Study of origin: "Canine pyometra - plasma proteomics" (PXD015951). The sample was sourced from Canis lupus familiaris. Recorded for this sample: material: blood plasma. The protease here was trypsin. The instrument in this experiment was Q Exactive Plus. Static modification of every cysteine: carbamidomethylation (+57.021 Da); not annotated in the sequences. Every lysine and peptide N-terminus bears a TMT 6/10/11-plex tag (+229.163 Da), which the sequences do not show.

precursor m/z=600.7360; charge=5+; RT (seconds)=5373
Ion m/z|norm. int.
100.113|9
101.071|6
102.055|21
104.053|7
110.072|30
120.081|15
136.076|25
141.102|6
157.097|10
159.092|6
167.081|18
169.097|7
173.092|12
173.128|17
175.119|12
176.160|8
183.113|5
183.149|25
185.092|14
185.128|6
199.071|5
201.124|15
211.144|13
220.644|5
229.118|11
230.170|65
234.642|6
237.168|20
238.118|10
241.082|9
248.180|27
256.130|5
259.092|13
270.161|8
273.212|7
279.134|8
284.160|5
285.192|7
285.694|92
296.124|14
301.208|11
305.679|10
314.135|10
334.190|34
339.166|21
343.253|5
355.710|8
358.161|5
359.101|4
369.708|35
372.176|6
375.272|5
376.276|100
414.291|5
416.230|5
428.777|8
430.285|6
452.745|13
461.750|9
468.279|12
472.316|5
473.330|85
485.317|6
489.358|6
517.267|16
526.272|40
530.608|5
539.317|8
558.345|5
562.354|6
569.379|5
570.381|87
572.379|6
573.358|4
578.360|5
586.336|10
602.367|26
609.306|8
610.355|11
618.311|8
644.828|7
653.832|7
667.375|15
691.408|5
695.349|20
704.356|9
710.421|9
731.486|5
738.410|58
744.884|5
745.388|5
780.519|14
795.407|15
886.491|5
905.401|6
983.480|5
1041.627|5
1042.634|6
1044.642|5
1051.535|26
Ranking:
- THAAGAPSEPSATVTVEELAAPLPPK: 99%
PTMs: only the fixed ones; Molecular formula: C128[13C]8H221N31[15N]2O42; Calculated monoisotopic mass: 2998.6381 Da; Share of listed intensity explained: 75%; Bond coverage: 14 of 25; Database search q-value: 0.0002; Neutral mass: 2998.644 Da; Order not fixed by the main ion series: T1-H2, P7-S8, P10-S11, V14-A21, P22-L23
Explained peaks: 376.28 (y(1)+), 473.33 (y(2)+), 237.17 (y(2)++), 570.38 (y(3)+), 285.69 (y(3)++), 780.52 (y(5)+), 468.28 (b(2)+), 234.64 (b(2)++), 539.32 (b(3)+), 270.16 (b(3)++), 610.36 (b(4)+), 305.68 (b(4)++), 667.38 (b(5)+), 334.19 (b(5)++), 738.41 (b(6)+), 369.71 (b(6)++), 461.75 (b(8)++), 1051.54 (b(9)+), 526.27 (b(9)++), 618.31 (b(11)++), 653.83 (b(12)++), 704.36 (b(13)++), 452.75 (b(8)-H2O++), 517.27 (b(9)-H2O++), 609.31 (b(11)-H2O++), 644.83 (b(12)-H2O++), 695.35 (b(13)-H2O++), 744.88 (b(14)-H2O++), 795.41 (b(15)-H2O++), 141.10 (internal AP-CO), 157.10 (internal PS-CO), 167.08 (internal PS-H2O), 169.10 (internal AP), 173.09 (internal AT), 173.13 (internal TV-CO), 183.11 (internal TV-H2O), 183.15 (internal PL-CO), 185.09 (internal PS), 185.13 (internal LA), 201.12 (internal TV), 211.14 (internal PL), 229.12 (internal VE), 238.12 (internal APS-H2O), 241.08 (internal EE-H2O), 256.13 (internal APS), 259.09 (internal EE), 296.12 (internal PSE-H2O), 314.14 (internal PSE), 358.16 (internal VEE), 372.18 (internal EEL), 102.06 (imm. E), 110.07 (imm. H), 230.17 (whole tag), 745.39 (b(14)-H2O++ isotope)